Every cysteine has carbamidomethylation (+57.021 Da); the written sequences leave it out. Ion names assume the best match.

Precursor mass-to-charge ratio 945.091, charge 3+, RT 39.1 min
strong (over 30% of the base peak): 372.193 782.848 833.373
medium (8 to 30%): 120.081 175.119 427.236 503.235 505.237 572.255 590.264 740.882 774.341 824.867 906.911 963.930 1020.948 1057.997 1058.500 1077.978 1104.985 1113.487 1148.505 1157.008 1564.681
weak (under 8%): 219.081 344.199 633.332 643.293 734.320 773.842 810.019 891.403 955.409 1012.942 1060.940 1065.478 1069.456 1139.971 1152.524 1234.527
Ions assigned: 120.081: F immonium, 175.119: y1+, 219.081: int. MS, 372.193: b3-NH3+, 503.235: b4-NH3+, 505.237: y4+, 590.264: b5-NH3+, 633.332: y5+, 734.320: y13++, 773.842: y14-H2O++, 774.341: y14-NH3++, 782.848: y14++, 824.867: y15-NH3++, 833.373: y15++, 906.911: y16++, 955.409: y17-NH3++, 963.930: y17++, 1020.948: y18++, 1065.478: y9+, 1069.456: y19-NH3++, 1077.978: y19++, 1104.985: y20-NH3++, 1113.487: y20++, 1148.505: y21-NH3++, 1152.524: y10+, 1157.008: y21++, 1564.681: y14+
Assignment: QLFMSANNNFTPSNNSSSEEKNTDR isolated at M+1 - 85%
Formula: C115H178N36O46S | Calculated monoisotopic mass: 2831.2417 Da | Matched intensity: 81% | Source protein: Cell growth regulator with RING finger domain protein 1 (CGRRF1, Q99675) | Residues: 227-251 | Organism: Homo sapiens | Precursor neutral mass: 2832.251 Da (M+1 peak)

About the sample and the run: The sample was prepared from Homo sapiens. Digestion: trypsin. These are HCD spectra.